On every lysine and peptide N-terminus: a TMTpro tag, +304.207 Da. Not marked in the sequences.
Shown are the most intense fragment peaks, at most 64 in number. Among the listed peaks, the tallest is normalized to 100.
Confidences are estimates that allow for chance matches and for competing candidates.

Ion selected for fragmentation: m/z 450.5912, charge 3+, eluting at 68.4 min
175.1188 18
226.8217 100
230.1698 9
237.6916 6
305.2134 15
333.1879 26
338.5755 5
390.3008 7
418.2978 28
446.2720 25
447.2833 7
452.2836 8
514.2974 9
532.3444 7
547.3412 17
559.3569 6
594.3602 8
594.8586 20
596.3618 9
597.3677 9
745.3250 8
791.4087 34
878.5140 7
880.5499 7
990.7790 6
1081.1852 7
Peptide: IEEDLLGTR
Conf.: 99%
Modified residues: only the fixed ones; Monoisotopic mass: 1348.7523 Da; Precursor mass error: -0.4 ppm; Explained intensity: 43%; Residues the ladder does not order: E3-D4, G7-T8
Peak identities:
175.1188 18 y1
226.8217 100 unassigned
230.1698 9 unassigned
237.6916 6 unassigned
305.2134 15 tag ion
333.1879 26 y3
338.5755 5 unassigned
390.3008 7 a1
418.2978 28 b1
446.2720 25 y4
447.2833 7 unassigned
452.2836 8 unassigned
514.2974 9 unassigned
532.3444 7 unassigned
547.3412 17 b2
559.3569 6 y5
594.3602 8 unassigned
594.8586 20 unassigned
596.3618 9 unassigned
597.3677 9 unassigned
745.3250 8 unassigned
791.4087 34 b4
878.5140 7 unassigned
880.5499 7 unassigned
990.7790 6 unassigned
1081.1852 7 unassigned

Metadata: The protease here was trypsin. The data come from Orbitrap Fusion Lumos.